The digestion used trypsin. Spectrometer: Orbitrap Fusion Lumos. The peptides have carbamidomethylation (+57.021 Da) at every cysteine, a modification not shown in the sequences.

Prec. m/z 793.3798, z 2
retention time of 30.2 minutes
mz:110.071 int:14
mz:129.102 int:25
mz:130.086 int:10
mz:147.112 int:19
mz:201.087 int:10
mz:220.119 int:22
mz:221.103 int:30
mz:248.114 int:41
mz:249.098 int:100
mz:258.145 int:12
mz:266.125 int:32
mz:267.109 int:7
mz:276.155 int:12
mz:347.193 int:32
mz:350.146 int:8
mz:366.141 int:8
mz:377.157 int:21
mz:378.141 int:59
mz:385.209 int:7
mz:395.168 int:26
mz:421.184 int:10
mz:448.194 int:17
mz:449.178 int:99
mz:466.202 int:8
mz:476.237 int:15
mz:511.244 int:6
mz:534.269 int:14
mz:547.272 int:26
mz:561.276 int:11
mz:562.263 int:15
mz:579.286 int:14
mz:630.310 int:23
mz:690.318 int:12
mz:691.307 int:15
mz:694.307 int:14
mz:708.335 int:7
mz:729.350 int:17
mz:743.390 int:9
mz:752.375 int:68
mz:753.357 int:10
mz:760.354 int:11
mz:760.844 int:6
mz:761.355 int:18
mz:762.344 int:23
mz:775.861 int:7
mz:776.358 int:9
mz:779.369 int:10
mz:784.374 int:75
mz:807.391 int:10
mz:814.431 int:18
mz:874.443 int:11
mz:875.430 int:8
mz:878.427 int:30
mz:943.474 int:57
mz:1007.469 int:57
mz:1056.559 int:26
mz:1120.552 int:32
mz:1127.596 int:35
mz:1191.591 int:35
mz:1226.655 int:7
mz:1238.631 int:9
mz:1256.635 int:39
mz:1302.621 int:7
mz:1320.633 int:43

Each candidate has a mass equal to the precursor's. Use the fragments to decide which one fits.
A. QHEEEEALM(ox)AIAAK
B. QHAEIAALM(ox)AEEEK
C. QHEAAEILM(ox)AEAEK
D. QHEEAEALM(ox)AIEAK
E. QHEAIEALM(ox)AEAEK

E fits best.

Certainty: 99%
Peak assignments:
m/z 110.071: immonium H
m/z 129.102: y1-H2O
m/z 130.086: y1-NH3
m/z 147.112: y1
m/z 201.087: int. EA
m/z 248.114: b2-H2O
m/z 249.098: b2-NH3
m/z 258.145: y2-H2O
m/z 266.125: b2
m/z 267.109: int. HE
m/z 276.155: y2
m/z 347.193: y3
m/z 377.157: b3-H2O
m/z 378.141: b3-NH3
m/z 385.209: int. AIEA
m/z 395.168: b3
m/z 448.194: b4-H2O
m/z 449.178: b4-NH3
m/z 466.202: b4
m/z 476.237: y4
m/z 511.244: b9-H2O^2+
m/z 547.272: y5
m/z 561.276: b5-H2O
m/z 562.263: b5-NH3
m/z 579.286: b5
m/z 630.310: y6-CH4SO
m/z 690.318: b6-H2O
m/z 691.307: b6-NH3
m/z 694.307: y6
m/z 708.335: b6
m/z 729.350: y13^2+
m/z 743.390: y7-CH4SO
m/z 761.355: b7-H2O
m/z 762.344: b7-NH3
m/z 779.369: b7
m/z 784.374: precursor-H2O^2+
m/z 807.391: y7
m/z 814.431: y8-CH4SO
m/z 874.443: b8-H2O
m/z 875.430: b8-NH3
m/z 878.427: y8
m/z 943.474: y9-CH4SO
m/z 1007.469: y9
m/z 1056.559: y10-CH4SO
m/z 1120.552: y10
m/z 1127.596: y11-CH4SO
m/z 1191.591: y11
m/z 1256.635: y12-CH4SO
m/z 1302.621: y12-H2O
m/z 1320.633: y12